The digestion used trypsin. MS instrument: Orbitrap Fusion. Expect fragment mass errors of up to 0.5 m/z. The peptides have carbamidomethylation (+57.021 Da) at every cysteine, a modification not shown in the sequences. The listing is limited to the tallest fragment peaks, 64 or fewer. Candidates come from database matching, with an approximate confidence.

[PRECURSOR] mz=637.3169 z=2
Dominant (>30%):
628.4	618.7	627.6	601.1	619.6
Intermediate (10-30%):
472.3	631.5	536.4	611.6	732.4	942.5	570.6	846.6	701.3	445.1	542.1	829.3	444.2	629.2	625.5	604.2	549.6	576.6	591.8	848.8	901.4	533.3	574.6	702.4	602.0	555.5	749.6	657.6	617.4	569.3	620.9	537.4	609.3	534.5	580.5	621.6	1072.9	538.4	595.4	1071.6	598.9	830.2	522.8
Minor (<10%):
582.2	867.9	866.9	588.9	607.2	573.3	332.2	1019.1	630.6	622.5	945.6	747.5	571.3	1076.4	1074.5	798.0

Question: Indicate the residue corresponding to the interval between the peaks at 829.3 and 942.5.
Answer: They sit 113.2 apart, and that matches leucine or isoleucine (L/I) (residue mass 113.1).

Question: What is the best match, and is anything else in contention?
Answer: TTELQEQAPEK
ID confidence: 99%

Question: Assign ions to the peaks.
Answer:
628.4 prec-H2O++
536.4 y9++
942.5 y8
701.3 y6
445.1 b4
829.3 y7
444.2 y4
901.4 b8
1071.6 y9
573.3 b5
332.2 b3

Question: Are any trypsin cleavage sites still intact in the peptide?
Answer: Missed cleavages: none.

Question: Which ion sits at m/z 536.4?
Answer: m/z 536.4 is due to y9++, that is, the last 9 residues (ELQEQAPEK), charge 2+.

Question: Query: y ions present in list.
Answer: y4, y6, y7, y8 and y9.